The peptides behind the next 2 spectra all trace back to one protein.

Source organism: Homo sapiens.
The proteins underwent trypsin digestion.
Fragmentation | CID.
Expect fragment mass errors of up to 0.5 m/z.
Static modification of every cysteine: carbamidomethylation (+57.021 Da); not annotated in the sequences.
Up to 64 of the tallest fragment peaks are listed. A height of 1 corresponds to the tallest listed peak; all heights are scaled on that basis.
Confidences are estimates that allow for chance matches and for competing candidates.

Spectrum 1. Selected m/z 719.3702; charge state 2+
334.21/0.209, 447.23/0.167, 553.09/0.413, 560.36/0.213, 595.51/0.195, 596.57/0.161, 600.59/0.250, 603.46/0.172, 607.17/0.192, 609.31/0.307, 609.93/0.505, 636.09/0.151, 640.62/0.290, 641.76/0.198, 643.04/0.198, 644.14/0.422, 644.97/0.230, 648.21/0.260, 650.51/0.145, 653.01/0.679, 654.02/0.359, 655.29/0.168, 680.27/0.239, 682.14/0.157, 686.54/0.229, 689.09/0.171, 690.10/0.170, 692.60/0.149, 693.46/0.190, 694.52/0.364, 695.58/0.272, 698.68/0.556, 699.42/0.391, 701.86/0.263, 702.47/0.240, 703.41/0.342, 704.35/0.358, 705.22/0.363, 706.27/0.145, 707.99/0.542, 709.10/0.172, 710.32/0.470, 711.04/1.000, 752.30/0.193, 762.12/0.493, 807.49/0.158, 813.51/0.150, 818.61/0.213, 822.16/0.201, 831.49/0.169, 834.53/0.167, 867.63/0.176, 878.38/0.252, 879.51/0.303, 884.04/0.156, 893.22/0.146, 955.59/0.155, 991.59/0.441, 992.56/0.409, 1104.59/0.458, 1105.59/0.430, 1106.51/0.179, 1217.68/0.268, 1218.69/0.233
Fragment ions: 334.21 [y3 +LSD], 447.23 [y4 +L], 560.36 [y5 +L], 831.49 [y8 +TGL], 603.46 [y11^2 +MDK], 607.17 [b5], 878.38 [b8 +TGL], 991.59 [b9 +L], 1104.59 [b10 +L], 553.09 [b10^2], 1217.68 [b11 +L], 609.31 [b11^2], 653.01 [b12^2 +S], 813.51 [y8-18], 710.32 [p-18^2], 1218.69 [b11 isotope]
ID: MTMDKTGLLLLSD [99%]

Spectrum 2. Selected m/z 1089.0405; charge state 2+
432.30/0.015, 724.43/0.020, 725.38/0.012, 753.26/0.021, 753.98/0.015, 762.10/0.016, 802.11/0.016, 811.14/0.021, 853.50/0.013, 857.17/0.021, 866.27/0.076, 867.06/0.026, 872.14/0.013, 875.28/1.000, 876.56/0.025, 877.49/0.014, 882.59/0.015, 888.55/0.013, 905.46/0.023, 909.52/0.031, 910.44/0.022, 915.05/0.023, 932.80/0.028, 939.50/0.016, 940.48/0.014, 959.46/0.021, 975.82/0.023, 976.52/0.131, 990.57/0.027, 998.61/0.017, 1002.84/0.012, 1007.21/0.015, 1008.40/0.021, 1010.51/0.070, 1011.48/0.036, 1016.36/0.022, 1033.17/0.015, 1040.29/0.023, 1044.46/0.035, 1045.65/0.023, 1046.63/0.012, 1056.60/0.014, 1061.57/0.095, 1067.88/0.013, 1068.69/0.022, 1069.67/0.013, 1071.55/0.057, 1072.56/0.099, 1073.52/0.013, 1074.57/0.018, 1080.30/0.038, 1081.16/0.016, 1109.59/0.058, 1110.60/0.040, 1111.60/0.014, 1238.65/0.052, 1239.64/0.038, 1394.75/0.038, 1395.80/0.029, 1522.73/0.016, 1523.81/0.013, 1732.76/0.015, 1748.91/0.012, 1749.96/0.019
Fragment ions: 432.30 [y3 +REK], 724.43 [y5 +YE], 909.52 [y7 +GQ], 1010.51 [y8 +T], 1109.59 [y9 +V], 1238.65 [y10 +E], 1394.75 [y12 +GV], 875.28 [y15^2 +PEQ], 939.50 [b9], 1068.69 [b10 +E], 1080.30 [p-18^2], 725.38 [y5 isotope], 910.44 [y7 isotope], 1011.48 [y8 isotope], 1069.67 [b10 isotope], 1110.60 [y9 isotope], 1239.64 [y10 isotope], 1395.80 [y12 isotope]
ID: LLSDPEQGVEVTGQYEREK [99%]

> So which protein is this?
Inter-alpha-trypsin inhibitor heavy chain H4 (ITIH4, Q14624).

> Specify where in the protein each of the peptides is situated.
LLSDPEQGVEVTGQYEREK (759-777), MTMDKTGLLLLSD (827-839).

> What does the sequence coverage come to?
That is 32 of 930 residues, so 3%.